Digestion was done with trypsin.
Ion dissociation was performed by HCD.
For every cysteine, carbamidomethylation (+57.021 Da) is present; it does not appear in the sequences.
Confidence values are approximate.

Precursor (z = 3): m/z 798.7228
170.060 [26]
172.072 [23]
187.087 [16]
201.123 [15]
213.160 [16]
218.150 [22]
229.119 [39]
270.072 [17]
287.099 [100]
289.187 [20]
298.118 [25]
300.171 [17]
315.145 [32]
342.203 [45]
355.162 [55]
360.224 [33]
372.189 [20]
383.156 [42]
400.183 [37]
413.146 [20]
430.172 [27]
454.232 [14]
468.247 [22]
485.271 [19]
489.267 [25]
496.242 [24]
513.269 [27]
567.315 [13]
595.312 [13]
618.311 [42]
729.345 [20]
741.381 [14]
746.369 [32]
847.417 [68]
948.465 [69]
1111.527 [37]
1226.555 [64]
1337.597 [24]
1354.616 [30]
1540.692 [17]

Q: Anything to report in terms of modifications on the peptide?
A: No modifications to list.

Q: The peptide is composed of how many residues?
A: It contains 21 residues.

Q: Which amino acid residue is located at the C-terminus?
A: Lysine, written K.

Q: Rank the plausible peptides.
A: GNDLLVEIWQDYTTQEEAAAK
Match confidence: secure, 99%
Not ruled out: none

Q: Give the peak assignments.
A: b3 (287.099); y9 (948.465); y8 (847.417); y11 (1226.555); int(DLL) (342.203); b4-NH3 (383.156); y6 (618.311); int(DL) (229.119); y10 (1111.527); b4 (400.183); y4 (360.224); int(WQ) (315.145); y7 (746.369); y12 (1354.616); int(WQD) (430.172); b5 (513.269); y5 (489.267); y12-NH3 (1337.597); b5-NH3 (496.242); b2 (172.072); y2 (218.150); a4 (372.189); y7-NH3 (729.345); y3 (289.187); a5 (485.271); int(IW) (300.171); b3-NH3 (270.072); y13 (1540.692); int(LV) (213.160); y2-NH3 (201.123); b7 (741.381); b6-NH3 (595.312)

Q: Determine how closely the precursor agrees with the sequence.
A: By calculation the m/z is 798.7202, which means an error of +3.3 ppm.

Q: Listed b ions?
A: b2, b3, b4, b5 and b7.

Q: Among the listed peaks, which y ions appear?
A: y2, y3, y4, y5, y6, y7, y8, y9, y10, y11, y12 and y13.

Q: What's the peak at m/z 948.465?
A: Identity of m/z 948.465: y9 - the last 9 residues (TTQEEAAAK), charge 1+.